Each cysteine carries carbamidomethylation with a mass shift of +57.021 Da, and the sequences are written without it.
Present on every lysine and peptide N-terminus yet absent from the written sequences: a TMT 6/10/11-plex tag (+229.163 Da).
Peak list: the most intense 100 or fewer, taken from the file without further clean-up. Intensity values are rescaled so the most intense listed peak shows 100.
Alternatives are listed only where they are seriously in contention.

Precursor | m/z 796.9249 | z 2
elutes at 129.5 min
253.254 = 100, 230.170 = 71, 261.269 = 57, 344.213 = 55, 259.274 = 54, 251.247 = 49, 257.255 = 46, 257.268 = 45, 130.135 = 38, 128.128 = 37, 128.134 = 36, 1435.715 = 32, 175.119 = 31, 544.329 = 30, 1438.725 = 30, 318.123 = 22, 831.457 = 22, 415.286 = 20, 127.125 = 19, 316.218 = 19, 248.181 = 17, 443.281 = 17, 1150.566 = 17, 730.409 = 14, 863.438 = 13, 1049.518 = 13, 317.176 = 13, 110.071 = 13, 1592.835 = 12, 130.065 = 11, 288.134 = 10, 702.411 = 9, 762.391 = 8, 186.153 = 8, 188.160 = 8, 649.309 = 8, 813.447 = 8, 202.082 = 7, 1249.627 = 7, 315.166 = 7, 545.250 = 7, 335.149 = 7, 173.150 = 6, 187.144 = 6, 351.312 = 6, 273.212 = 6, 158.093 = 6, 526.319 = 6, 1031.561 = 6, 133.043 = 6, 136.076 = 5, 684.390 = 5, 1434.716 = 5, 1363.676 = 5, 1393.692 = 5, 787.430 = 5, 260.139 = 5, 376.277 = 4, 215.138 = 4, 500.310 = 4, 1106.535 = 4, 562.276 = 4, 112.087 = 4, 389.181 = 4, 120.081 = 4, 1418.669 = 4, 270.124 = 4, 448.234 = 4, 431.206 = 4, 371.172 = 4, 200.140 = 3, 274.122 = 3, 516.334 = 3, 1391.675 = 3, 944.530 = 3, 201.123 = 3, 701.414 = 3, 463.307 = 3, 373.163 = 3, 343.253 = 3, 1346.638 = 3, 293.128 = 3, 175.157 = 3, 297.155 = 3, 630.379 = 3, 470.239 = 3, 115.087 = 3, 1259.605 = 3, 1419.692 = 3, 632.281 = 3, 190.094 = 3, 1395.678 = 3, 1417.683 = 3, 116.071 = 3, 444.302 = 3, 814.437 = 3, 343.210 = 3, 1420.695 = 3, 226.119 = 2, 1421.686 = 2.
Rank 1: NVTWTLSNLCR
Est. probability: 99%
PTMs: only the fixed ones; Theoretical neutral mass: 1591.8344 Da; Precursor error: +0.6 ppm; Share of listed intensity explained: 47%; Backbone bonds with an ion: 10 of 10; Protein match: Importin subunit alpha (MGAL_10B076265, A0A8B6CGX8); Position in protein: 218-228
Annotated peaks:
mz,ion
175.119,y1+
335.149,y2+
448.234,y3+
562.276,y4+
649.309,y5+
762.391,y6+
863.438,y7+
1049.518,y8+
1150.566,y9+
1249.627,y10+
344.213,b1+
443.281,b2+
544.329,b3+
730.409,b4+
831.457,b5+
158.093,y1-NH3+
318.123,y2-NH3+
431.206,y3-NH3+
545.250,y4-NH3+
632.281,y5-NH3+
526.319,b3-H2O+
813.447,b5-H2O+
814.437,b5-NH3+
316.218,a1+
415.286,a2+
516.334,a3+
702.411,a4+
1592.835,parent+
297.155,LSN-H2O internal
315.166,LSN internal
371.172,TWT-H2O internal
389.181,TWT internal
112.087,imm(R-NH3)
133.043,imm(C(cam))
230.170,tag ion
127.125,reporter ion
128.128,reporter ion
128.134,reporter ion
130.135,reporter ion

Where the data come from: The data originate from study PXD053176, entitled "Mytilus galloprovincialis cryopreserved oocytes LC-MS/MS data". Source species: Mytilus galloprovincialis. The study tests how two cryoprotectants, dimethyl sulfoxide and ethylene glycol, affect Mediterranean mussel oocytes, either alone with flash freezing or followed by monitored slow freezing, against seawater controls. Oocytes from four females were split into five treatments. The 20 samples were TMT-labelled and pooled, so each run holds a mix of conditions. Experimental condition: material: oocytes; multiplexed conditions: seawater control, DMSO 1.5 M, ethylene glycol 1.5 M, each cryoprotectant with flash freezing or monitored slow freezing; fraction: 8. The digestion used trypsin. The measurements were made on LTQ Orbitrap Elite.